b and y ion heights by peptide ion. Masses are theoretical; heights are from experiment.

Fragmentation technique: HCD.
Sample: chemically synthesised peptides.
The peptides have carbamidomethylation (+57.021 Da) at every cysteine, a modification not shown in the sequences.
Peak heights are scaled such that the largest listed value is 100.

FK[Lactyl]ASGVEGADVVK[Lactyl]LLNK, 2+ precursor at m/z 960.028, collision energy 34
> 147.11 8 "y_1"
> 261.16 24 "y_2"
> 348.19 100 "b_2"
> 374.24 17 "y_3"
> 419.23 35 "b_3"
> 487.32 24 "y_4"
> 506.26 6 "b_4"
> 563.28 6 "b_5"
> 567.28 11 "b_11++"
> 662.35 10 "b_6"
> 687.44 30 "y_5"
> 786.51 15 "y_6"
> 791.39 5 "b_7"
> 885.58 11 "y_7"
> 1000.60 11 "y_8"
> 1128.66 24 "y_10"
> 1257.70 28 "y_11"
> 1413.79 13 "y_13"
> 1500.83 20 "y_14"
> 1571.86 24 "y_15"

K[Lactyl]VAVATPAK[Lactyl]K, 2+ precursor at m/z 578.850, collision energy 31
> 147.11 26 "y_1"
> 300.19 30 "b_2"
> 347.23 13 "y_2"
> 371.23 25 "b_3"
> 478.79 1 "y_9++"
> 515.32 50 "y_4"
> 616.37 18 "y_5"
> 642.38 1 "b_6"
> 687.40 31 "y_6"
> 786.47 23 "y_7"
> 810.47 2 "b_8"
> 857.51 100 "y_8"
> 956.58 9 "y_9"

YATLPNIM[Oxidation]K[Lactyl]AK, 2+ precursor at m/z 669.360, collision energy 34
> 147.11 15 "y_1"
> 218.15 4 "y_2"
> 235.11 46 "b_2"
> 336.16 54 "b_3"
> 418.27 12 "y_3"
> 445.24 29 "y_7++"
> 501.79 3 "y_8++"
> 552.31 100 "y_9++"
> 565.30 8 "y_4"
> 678.39 8 "y_5"
> 792.43 10 "y_6"
> 889.48 100 "y_7"
> 1002.57 6 "y_8"
> 1103.61 9 "y_9"

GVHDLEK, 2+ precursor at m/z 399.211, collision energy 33
> 147.11 77 "y_1"
> 157.10 12 "b_2"
> 276.16 100 "y_2"
> 294.16 71 "b_3"
> 321.17 73 "y_5++"
> 389.24 5 "y_3"
> 504.27 58 "y_4"
> 522.27 19 "b_5"
> 641.33 46 "y_5"
> 651.31 2 "b_6"